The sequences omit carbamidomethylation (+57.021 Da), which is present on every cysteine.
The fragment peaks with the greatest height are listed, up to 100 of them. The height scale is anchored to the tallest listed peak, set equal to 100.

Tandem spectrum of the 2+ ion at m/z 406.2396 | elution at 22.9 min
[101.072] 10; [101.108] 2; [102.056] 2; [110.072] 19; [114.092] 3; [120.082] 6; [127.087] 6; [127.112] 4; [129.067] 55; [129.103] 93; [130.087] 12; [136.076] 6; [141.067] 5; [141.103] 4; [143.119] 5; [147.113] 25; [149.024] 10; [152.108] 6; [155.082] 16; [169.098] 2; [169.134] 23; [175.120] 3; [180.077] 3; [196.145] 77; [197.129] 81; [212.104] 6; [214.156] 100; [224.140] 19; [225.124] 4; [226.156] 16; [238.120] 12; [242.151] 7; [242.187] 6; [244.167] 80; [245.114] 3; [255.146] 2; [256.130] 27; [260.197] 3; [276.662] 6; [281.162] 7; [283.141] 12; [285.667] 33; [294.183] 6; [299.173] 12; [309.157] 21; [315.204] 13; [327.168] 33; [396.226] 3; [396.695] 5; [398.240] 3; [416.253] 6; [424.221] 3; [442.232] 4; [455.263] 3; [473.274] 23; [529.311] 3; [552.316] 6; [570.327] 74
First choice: QIPGTAPK
Confidence in the match: confident, 99%
Molecular formula: C36H62N10O11
Calculated monoisotopic mass: 810.4600 Da
Matched intensity: 62%
Bond coverage: 6 of 7
Observed mass: 810.465 Da
Order not shown by the fragments: Q1-I2
Peak labels: a1+ (101.07) | immonium K (101.11) | int PG-CO (127.09) | y1-H2O+ (129.10) | y1-NH3+ (130.09) | int AP-CO (141.10) | y1+ (147.11) | int PG (155.08) | int AP (169.10) | a2+ (214.16) | b2-H2O+ (224.14) | b2-NH3+ (225.12) | y2-H2O+ (226.16) | int PGT-H2O (238.12) | b2+ (242.15) | y2+ (244.17) | int PGT (256.13) | y6-H2O++ (276.66) | y6++ (285.67) | y3+ (315.20) | int PGTA (327.17) | b4+ (396.23) | y4-H2O+ (398.24) | y4+ (416.25) | int PGTAP (424.22) | y5-H2O+ (455.26) | y5+ (473.27) | y6-H2O+ (552.32) | y6+ (570.33)

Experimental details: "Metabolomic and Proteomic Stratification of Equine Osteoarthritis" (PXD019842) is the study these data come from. The sample was taken from Equus caballus. Sample conditions: material: synovial fluid; extract: ProteoMiner depleted. For digestion, trypsin was used. Run on Q Exactive.